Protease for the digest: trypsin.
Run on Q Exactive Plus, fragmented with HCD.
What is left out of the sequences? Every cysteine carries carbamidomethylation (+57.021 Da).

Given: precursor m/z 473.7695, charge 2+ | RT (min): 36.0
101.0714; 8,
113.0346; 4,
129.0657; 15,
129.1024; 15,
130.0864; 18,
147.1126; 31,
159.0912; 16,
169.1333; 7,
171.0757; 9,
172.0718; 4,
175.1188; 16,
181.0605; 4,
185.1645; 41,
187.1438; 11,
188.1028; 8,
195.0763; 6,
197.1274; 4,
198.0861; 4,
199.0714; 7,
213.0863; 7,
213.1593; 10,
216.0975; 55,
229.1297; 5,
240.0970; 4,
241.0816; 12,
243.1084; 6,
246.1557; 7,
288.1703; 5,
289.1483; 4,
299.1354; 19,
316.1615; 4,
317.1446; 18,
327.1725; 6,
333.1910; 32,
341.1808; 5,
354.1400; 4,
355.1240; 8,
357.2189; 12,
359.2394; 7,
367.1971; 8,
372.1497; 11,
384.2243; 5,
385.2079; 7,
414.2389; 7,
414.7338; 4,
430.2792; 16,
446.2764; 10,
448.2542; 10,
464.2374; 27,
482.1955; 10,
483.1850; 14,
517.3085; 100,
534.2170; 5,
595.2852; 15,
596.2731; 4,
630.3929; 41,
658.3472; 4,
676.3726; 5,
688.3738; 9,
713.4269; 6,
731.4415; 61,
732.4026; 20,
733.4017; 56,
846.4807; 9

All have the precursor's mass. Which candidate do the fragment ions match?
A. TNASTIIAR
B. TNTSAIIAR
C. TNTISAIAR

Best fit: C
Compare the matched b and y ions: 5 for A, 7 for B and 9 for C.

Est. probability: 0.99
Explained peaks: 175.1188 is y1, 188.1028 is a2, 198.0861 is b2-H2O, 199.0714 is b2-NH3, 216.0975 is b2, 229.1297 is y2-NH3, 246.1557 is y2, 289.1483 is a3, 299.1354 is b3-H2O, 317.1446 is b3, 357.2189 is y7-H2O²⁺, 359.2394 is y3, 414.2389 is y8-H2O²⁺, 414.7338 is y8-NH3²⁺, 430.2792 is y4, 517.3085 is y5, 630.3929 is y6, 713.4269 is y7-H2O, 731.4415 is y7